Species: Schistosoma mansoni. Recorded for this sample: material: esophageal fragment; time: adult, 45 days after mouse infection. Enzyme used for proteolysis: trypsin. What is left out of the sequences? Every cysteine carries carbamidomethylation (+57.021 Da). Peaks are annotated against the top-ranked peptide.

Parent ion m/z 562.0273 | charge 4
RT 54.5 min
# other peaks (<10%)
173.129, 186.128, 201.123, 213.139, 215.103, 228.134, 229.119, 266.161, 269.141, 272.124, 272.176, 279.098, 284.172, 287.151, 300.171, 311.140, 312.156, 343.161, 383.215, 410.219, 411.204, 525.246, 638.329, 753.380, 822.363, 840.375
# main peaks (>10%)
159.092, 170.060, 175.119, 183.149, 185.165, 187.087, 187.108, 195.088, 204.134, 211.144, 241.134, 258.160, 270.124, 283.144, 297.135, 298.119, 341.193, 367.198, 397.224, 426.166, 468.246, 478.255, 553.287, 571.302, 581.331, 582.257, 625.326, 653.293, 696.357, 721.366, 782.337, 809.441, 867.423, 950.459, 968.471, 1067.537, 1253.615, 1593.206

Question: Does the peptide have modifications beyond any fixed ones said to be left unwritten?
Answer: No modifications to list.

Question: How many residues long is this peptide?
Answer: Number of residues: 19.

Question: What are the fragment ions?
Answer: 284.172: y2, 341.193: y3, 478.255: y4, 625.326: y5, 753.380: y6, 867.423: y7, 968.471: y8, 1067.537: y9, 1253.615: y10, 311.140: b2, 426.166: b3, 582.257: b5, 653.293: b6, 782.337: b7, 266.161: y2-H2O, 950.459: y8-H2O, 283.144: a2, 173.129: int VT-CO, 183.149: int PI-CO, 187.108: int DV-CO, 195.088: int HG, 201.123: int VT, 211.144: int PI, 215.103: int DV, 228.134: int VGA, 272.124: int DVG, 272.176: int IW-CO, 279.098: int YD, 300.171: int IW, 343.161: int DVGA, 397.224: int PIW, 159.092: imm. W

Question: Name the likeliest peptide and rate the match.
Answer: FYDVGAEPIWVTNQFHGHK
Match probability: 99%

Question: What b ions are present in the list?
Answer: b2, b3, b5, b6 and b7.

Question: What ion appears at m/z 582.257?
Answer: m/z 582.257 = b5; the first 5 residues (FYDVG), charge 1+.